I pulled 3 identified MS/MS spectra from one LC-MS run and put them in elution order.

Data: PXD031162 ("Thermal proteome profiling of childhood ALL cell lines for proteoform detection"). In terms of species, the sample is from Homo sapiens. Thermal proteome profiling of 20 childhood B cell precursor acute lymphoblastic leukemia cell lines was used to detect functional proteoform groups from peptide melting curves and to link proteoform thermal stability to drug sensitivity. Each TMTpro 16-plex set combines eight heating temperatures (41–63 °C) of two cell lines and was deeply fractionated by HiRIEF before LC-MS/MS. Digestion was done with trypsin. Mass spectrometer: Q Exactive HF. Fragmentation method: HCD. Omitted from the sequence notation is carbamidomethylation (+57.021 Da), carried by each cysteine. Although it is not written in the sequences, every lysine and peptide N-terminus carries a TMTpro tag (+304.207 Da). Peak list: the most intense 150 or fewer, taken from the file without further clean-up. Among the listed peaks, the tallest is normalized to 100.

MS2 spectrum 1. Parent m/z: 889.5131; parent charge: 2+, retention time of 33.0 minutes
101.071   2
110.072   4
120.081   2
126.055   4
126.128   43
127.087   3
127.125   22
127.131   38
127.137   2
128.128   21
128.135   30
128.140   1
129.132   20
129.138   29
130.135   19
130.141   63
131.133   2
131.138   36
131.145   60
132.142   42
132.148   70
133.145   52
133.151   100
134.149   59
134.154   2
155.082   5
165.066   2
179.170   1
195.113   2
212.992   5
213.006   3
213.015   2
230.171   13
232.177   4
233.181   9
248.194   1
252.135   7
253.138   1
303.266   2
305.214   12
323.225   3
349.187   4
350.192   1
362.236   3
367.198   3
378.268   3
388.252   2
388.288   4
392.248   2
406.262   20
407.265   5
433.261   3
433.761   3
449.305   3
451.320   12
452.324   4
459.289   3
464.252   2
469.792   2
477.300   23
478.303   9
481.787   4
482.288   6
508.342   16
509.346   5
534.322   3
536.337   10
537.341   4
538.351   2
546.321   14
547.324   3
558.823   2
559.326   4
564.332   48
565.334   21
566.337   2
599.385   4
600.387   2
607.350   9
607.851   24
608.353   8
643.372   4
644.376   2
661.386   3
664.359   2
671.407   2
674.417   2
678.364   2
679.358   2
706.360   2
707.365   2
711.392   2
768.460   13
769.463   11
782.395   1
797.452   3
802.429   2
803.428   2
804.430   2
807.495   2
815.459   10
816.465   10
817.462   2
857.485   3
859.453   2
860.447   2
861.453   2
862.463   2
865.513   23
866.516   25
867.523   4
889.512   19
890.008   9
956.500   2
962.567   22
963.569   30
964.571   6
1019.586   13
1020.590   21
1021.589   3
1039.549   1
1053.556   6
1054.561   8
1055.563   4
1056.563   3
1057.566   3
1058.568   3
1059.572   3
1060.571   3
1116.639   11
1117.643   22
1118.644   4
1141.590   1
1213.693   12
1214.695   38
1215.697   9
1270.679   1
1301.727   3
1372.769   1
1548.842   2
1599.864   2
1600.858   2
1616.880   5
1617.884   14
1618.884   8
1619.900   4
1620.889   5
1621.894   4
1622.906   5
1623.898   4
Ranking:
* TASPPGPPPYGK via the M+1 peak | 0.99
Mods: only the fixed ones
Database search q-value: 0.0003
Peak assignments:
- reporter, 133.151
- reporter, 132.148
- reporter, 130.141
- reporter, 131.145
- reporter, 134.149
- reporter, 133.145
- b3, 564.332
- reporter, 126.128
- reporter, 132.142
- reporter, 127.131
- y9 M+1, 1214.695
- reporter, 131.138
- reporter, 128.135
- y6 M+1, 963.569
- reporter, 129.138
- y5 M+1, 866.516
- y9(2+) M+1, 607.851
- y5, 865.513
- b2, 477.300
- reporter, 127.125
- y8 M+1, 1117.643
- y6, 962.567
- y7 M+1, 1020.590
- b3 M+1, 565.334
- reporter, 128.128
- reporter, 129.132
- b1, 406.262
- reporter, 130.135
- y2, 508.342
- b3-H2O, 546.321
- y7, 1019.586
- y4, 768.460
- y9, 1213.693
- y1, 451.320
- whole tag, 305.214
- y8, 1116.639
- y4 M+1, 769.463
- b6, 815.459
- a3, 536.337
- b6 M+1, 816.465
- y9(2+), 607.350
- b2 M+1, 478.303
- y9 M+2, 1215.697
- y9(2+) M+2, 608.353
- PPG internal, 252.135
- y6 M+2, 964.571
- y6(2+) M+1, 482.288
- y2 M+1, 509.346
- b1 M+1, 407.265
- PG internal, 155.082
- a3 M+1, 537.341
- b4-H2O, 643.372
- PPGP internal, 349.187
- y1 M+1, 452.324
- y5 M+2, 867.523
- y8 M+2, 1118.644
- y6(2+), 481.787
- y8(2+) M+1, 559.326
- a2, 449.305
- y7 M+2, 1021.589
- b2-H2O, 459.289
- b4, 661.386
- b3-H2O M+1, 547.324
- b6-H2O, 797.452
- a1, 378.268
- PG-CO internal, 127.087
- PP internal, 195.113
- b6 M+2, 817.462
- y3, 671.407
- y8(2+), 558.823
- b4-H2O M+1, 644.376
- b3 M+2, 566.337
- reporter, 131.133
- reporter, 127.137
- reporter, 134.154
- PPG internal M+1, 253.138
- reporter, 128.140
- PPGP internal M+1, 350.192

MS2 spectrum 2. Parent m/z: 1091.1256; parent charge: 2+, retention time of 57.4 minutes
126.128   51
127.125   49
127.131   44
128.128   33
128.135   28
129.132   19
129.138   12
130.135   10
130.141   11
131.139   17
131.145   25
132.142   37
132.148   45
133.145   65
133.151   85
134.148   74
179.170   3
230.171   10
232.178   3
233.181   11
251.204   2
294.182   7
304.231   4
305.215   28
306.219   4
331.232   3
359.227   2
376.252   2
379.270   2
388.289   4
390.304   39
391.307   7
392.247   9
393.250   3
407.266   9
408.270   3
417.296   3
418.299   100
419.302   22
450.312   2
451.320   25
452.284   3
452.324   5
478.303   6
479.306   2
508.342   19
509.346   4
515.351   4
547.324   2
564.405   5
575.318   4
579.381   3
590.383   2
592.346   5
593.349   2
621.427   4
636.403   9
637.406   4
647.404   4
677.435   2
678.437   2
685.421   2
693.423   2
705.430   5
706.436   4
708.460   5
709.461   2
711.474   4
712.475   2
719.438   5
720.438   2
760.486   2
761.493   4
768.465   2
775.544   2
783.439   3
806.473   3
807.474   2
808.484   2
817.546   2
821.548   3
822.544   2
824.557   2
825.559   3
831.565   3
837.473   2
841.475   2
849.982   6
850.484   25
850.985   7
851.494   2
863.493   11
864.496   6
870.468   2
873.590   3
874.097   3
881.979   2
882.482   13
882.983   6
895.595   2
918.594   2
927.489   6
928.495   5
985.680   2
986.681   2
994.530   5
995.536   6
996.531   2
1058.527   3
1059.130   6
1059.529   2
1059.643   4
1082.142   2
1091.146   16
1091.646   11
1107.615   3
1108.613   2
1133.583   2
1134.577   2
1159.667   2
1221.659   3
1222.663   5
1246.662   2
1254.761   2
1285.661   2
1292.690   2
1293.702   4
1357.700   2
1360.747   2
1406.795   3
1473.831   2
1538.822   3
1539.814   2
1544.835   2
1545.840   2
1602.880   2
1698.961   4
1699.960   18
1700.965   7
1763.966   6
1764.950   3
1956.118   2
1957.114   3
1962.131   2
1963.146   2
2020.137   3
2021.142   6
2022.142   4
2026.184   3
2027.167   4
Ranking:
* LPPVLANLMGSM(ox)GAGK via the M+1 peak | 0.90
* LPPVLAN(deam)LMGSM(ox)GAGK | 0.05
Mods: oxidation on M12
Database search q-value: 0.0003
Peak assignments for the leading candidate:
- b1, 418.299
- reporter, 133.151
- reporter, 134.148
- reporter, 133.145
- reporter, 126.128
- reporter, 127.125
- reporter, 132.148
- reporter, 127.131
- a1, 390.304
- reporter, 132.142
- reporter, 128.128
- whole tag, 305.215
- reporter, 128.135
- reporter, 131.145
- y15-CH4SO(2+) M+1, 850.484
- y1, 451.320
- b1 M+1, 419.302
- y2, 508.342
- reporter, 129.132
- y15-CH4SO M+1, 1699.960
- reporter, 131.139
- y15(2+) M+1, 882.482
- reporter, 129.138
- y7-CH4SO, 863.493
- reporter, 130.141
- reporter, 130.135
- y4, 636.403
- PPVL internal, 407.266
- PPV internal, 294.182
- y15-CH4SO(2+) M+2, 850.985
- a1 M+1, 391.307
- y15-CH4SO M+2, 1700.965
- y7, 927.489
- y8-CH4SO M+1, 995.536
- y15-CH4SO(2+), 849.982
- PPVLA internal, 478.303
- y15(2+) M+2, 882.983
- y7-CH4SO M+1, 864.496
- y5-CH4SO, 719.438
- y8-CH4SO, 994.530
- PPVLAN internal, 592.346
- y10-CH4SO M+1, 1222.663
- y7 M+1, 928.495
- y1 M+1, 452.324
- y15-CH4SO, 1698.961
- y11-CH4SO M+1, 1293.702
- y4 M+1, 637.406
- b4, 711.474
- whole tag M+1, 306.219
- b2, 515.351
- y2 M+1, 509.346
- y6-CH4SO, 806.473
- y10-CH4SO, 1221.659
- y5, 783.439
- y8, 1058.527
- y9-CH4SO, 1107.615
- y3, 579.381
- PPVL internal M+1, 408.270
- b5 M+1, 825.559
- PPVLAN internal M+1, 593.349
- y6, 870.468
- y9-CH4SO M+1, 1108.613
- PPVLA internal M+1, 479.306
- b4 M+1, 712.475
- y15(2+), 881.979
- y5-CH4SO M+1, 720.438
- y6-CH4SO M+1, 807.474
- b5, 824.557
- b6, 895.595
- y10, 1285.661
- y15-CH4SO(2+) M+3, 851.494
- y8 M+1, 1059.529
- y11-CH4SO, 1292.690
- y8-CH4SO M+2, 996.531

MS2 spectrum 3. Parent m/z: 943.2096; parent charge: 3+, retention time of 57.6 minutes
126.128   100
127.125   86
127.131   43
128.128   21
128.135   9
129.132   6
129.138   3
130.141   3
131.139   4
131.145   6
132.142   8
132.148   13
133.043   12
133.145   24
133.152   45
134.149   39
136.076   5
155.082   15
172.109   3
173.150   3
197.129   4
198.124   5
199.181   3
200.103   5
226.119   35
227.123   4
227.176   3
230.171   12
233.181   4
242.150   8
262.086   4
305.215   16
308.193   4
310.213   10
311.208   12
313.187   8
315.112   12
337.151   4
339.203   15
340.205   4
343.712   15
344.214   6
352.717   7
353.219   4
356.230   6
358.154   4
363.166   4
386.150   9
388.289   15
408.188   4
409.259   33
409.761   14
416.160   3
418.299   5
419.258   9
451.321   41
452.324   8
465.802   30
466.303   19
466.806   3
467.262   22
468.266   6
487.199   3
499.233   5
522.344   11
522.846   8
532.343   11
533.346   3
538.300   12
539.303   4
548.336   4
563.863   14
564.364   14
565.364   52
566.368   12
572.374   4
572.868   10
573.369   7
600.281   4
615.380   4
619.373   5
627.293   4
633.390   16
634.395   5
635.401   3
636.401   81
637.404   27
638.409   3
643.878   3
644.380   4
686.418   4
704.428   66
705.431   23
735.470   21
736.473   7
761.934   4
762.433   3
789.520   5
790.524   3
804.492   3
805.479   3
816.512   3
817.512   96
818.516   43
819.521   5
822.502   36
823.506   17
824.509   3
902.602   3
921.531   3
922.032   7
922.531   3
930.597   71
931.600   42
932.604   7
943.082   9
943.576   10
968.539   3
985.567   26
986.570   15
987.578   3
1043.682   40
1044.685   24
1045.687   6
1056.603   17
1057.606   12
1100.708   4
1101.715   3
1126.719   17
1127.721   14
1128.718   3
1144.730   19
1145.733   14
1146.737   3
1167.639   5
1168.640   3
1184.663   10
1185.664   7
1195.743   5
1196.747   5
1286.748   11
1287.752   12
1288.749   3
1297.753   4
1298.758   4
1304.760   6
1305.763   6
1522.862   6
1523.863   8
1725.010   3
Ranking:
* NLTALLLTCPGALQAYSVANK via the M+1 peak | 0.99
Mods: only the fixed ones
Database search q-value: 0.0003
Peak assignments:
- reporter, 126.128
- b5, 817.512
- reporter, 127.125
- y3, 636.401
- b6, 930.597
- b4, 704.428
- y2, 565.364
- reporter, 133.152
- b5 M+1, 818.516
- reporter, 127.131
- b6 M+1, 931.600
- y1, 451.321
- b7, 1043.682
- reporter, 134.149
- y5, 822.502
- PGA internal, 226.119
- y3 M+1, 637.404
- y6, 985.567
- b7 M+1, 1044.685
- reporter, 133.145
- b4 M+1, 705.431
- PGALQ internal, 467.262
- y4, 735.470
- reporter, 128.128
- b8, 1144.730
- y7, 1056.603
- y5 M+1, 823.506
- b8-H2O, 1126.719
- whole tag, 305.215
- b3, 633.390
- PGAL internal, 339.203
- y6 M+1, 986.570
- PG internal, 155.082
- b8 M+1, 1145.733
- b8-H2O M+1, 1127.721
- reporter, 132.148
- y2 M+1, 566.368
- C(cam) immonium, 133.043
- CPG internal, 315.112
- y7 M+1, 1057.606
- PGALQA internal, 538.300
- b9-H2O M+1, 1287.752
- b2, 532.343
- b9-H2O, 1286.748
- y8, 1184.663
- CPGA internal, 386.150
- reporter, 128.135
- b1, 419.258
- reporter, 132.142
- LQ internal, 242.150
- ALQ internal, 313.187
- y12 M+1, 1523.863
- y1 M+1, 452.324
- b6 M+2, 932.604
- y4 M+1, 736.473
- y8 M+1, 1185.664
- b7 M+2, 1045.687
- reporter, 129.132
- reporter, 131.145
- y12, 1522.862
- b9 M+1, 1305.763
- PGALQ internal M+1, 468.266
- b9, 1304.760
- b5 M+2, 819.521
- Y immonium, 136.076
- b3 M+1, 634.395
- y3-NH3, 619.373
- QA internal, 200.103
- a5, 789.520
- y8-NH3, 1167.639
- PGALQA internal M+1, 539.303
- y2-NH3, 548.336
- b4-H2O, 686.418
- y12(2+), 761.934
- TC internal, 262.086
- y9 M+1, 1298.758
- y9, 1297.753
- b3-H2O, 615.380
- PGA internal M+1, 227.123
- QAY internal, 363.166
- reporter, 131.139
- PGAL internal M+1, 340.205
- TCPG internal, 416.160
- y5-NH3, 805.479
- b8 M+2, 1146.737
- y8-NH3 M+1, 1168.640
- b3 M+2, 635.401
- b9-H2O M+2, 1288.749
- b8-H2O M+2, 1128.718
- reporter, 129.138
- y6 M+2, 987.578
- y12(2+) M+1, 762.433
- QA-CO internal, 172.109
- a6, 902.602
- b2 M+1, 533.346
- y3 M+2, 638.409
- reporter, 130.141
- LL internal, 227.176
- y5-H2O, 804.492
- y6-NH3, 968.539
- a5 M+1, 790.524
- LL-CO internal, 199.181
- y5 M+2, 824.509